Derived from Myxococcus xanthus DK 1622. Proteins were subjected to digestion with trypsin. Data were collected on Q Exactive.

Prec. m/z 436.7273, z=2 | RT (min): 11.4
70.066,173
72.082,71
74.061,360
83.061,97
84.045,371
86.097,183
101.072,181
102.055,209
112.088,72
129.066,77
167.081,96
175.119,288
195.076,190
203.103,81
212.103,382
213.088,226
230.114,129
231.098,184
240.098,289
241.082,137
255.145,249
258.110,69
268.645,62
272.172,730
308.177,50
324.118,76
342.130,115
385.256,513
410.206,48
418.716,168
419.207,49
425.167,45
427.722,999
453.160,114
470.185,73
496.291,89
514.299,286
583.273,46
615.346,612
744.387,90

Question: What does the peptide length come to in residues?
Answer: Its length is 7 residues.

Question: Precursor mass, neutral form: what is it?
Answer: First m/z − 1.00728, then × 2: 871.440 Da.

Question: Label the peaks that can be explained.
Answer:
175.119,y1 +R
272.172,y2 +P
385.256,y3 +L
514.299,y4 +E
615.346,y5 +T
308.177,y5^2
744.387,y6 +E
258.110,b2 +QE
255.145,y2-17
496.291,y4-18
240.098,b2-18
241.082,b2-17
342.130,b3-17
470.185,b4-18
583.273,b5-18
101.072,a1
230.114,a2
427.722,precursor-18^2
203.103,int ET-28
213.088,int ET-18
231.098,int ET
70.066,Imm-P
74.061,Imm-T
84.045,Imm-E-18
86.097,Imm-L/I
102.055,Imm-E
112.088,Imm-R-17

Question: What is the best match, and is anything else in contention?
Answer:
1. QETELPR - very high, 99%

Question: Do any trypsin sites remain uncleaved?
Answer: Count: 0.

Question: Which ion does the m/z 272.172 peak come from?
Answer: m/z 272.172 is identified as y2, representing the last 2 residues (PR), charge 1+.

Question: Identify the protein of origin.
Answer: Outer membrane protein beta-barrel domain-containing protein (MXAN_5300, Q1D1M2), residues 189 to 195.